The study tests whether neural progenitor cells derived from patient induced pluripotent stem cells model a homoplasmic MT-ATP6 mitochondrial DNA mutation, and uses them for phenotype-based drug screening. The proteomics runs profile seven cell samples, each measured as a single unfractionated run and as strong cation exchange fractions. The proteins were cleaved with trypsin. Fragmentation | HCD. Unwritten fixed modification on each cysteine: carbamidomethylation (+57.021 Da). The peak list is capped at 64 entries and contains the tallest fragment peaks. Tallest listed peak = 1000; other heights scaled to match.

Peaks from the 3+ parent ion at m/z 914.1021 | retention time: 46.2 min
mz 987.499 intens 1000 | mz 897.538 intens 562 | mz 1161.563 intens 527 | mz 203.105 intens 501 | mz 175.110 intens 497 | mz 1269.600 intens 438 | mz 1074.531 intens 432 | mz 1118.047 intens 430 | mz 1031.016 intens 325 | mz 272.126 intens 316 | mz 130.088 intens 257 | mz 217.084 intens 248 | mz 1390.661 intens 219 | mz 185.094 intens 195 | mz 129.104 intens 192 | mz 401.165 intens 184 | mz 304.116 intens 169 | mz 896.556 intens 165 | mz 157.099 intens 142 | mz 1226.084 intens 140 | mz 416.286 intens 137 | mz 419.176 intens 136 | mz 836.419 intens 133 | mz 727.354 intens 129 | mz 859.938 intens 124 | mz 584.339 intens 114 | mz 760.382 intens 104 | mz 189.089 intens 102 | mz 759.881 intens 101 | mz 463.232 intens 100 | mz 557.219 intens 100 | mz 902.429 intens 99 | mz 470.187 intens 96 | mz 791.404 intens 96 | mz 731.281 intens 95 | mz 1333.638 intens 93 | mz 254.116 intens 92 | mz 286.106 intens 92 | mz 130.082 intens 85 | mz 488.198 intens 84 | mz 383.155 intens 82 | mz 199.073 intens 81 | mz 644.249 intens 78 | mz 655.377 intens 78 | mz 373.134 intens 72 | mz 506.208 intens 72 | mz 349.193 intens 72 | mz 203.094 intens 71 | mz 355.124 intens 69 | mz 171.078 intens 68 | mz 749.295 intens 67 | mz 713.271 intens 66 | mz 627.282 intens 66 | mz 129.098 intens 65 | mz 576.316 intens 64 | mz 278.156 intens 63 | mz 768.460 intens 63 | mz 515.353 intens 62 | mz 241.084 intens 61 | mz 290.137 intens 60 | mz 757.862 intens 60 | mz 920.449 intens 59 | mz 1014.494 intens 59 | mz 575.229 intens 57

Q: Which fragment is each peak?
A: 278.16 y_2 +MK | 349.19 y_3 +A | 463.23 y_4 +N | 576.32 y_5 +L | 791.40 y_7 +SQ | 920.45 y_8 +E | 1333.64 y_12 | 1390.66 y_13 +G | 759.88 y_14++ +K | 859.94 y_16++ +SL | 987.50 y_19++ +PSA | 1031.02 y_20++ +S | 1074.53 y_21++ +S | 1118.05 y_22++ +S | 1161.56 y_23++ +S | 1226.08 y_24++ +E | 1269.60 y_25++ +S | 203.11 b_2 +TT | 290.14 b_3 +S | 419.18 b_4 +E | 506.21 b_5 +S | 130.09 y_1-NH3 | 185.09 b_2-H2O | 272.13 b_3-H2O | 401.17 b_4-H2O | 488.20 b_5-H2O | 575.23 b_6-H2O | 749.30 b_8-H2O | 175.11 a_2 | 584.34 int PSASLK | 760.38 y_14++ M+1

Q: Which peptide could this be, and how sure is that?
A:
#1 TTSESSSSPSASLKGPTSQESQLNAMK	99%

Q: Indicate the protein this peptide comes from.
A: Integrator complex subunit 12 (INTS12, Q96CB8), residues 420 to 446.

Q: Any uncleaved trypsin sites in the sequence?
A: 1 missed: after K14.